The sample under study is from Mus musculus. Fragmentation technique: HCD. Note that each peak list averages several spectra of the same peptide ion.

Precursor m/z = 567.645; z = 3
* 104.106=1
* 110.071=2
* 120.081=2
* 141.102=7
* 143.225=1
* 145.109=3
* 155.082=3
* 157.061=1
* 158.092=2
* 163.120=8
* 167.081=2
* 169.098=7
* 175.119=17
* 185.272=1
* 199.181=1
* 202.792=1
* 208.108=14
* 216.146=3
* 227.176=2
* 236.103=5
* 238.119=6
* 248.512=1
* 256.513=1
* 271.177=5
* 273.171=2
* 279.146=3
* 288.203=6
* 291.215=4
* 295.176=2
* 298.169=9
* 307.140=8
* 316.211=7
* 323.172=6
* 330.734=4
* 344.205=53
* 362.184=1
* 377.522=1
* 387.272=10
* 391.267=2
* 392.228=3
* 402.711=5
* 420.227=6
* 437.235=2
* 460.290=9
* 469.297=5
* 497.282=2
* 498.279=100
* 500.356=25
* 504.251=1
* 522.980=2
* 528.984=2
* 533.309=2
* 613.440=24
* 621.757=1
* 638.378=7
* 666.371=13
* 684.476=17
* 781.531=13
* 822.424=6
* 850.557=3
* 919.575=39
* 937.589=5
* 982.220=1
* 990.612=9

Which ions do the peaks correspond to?
y1 +R 175.119, y2 +L 288.203, y3 +V 387.272, y4 +L 500.356, y5 +L 613.440, y6 +A 684.476, y7 +P 781.531, y7++ 391.267, b1 +[iTRAQ4plex]-A 216.146, b2 +G 273.171, b3 +A 344.205, b5 +PG 498.279, b7 +PA 666.371, y1-NH3 158.092, y2-NH3 271.177, y8-H3PO4 850.557, y9-H3PO4 937.589, y9-H3PO4++ 469.297, b9-H3PO4 822.424, a3 316.211, a7 638.378, internal AP-CO 141.102, internal PG 155.082, internal AP 169.098, internal LL-CO 199.181, internal LL 227.176, internal APGP 323.172, intact tag 145.109

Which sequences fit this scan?
[iTRAQ4plex]-AGAPGPASS[Phospho]PALLVLR (good, 95%); [iTRAQ4plex]-AGAPGPAS[Phospho]SPALLVLR (speculative, 5%)
Localization is not certain.

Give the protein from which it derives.
E3 ubiquitin-protein ligase RNF169 (Rnf169, E9Q7F2), residues 36 to 51.

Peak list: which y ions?
y1, y2, y3, y4, y5, y6 and y7.

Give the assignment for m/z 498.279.
That peak, m/z 498.279, is b5: the first 5 residues (AGAPG), charge 1+.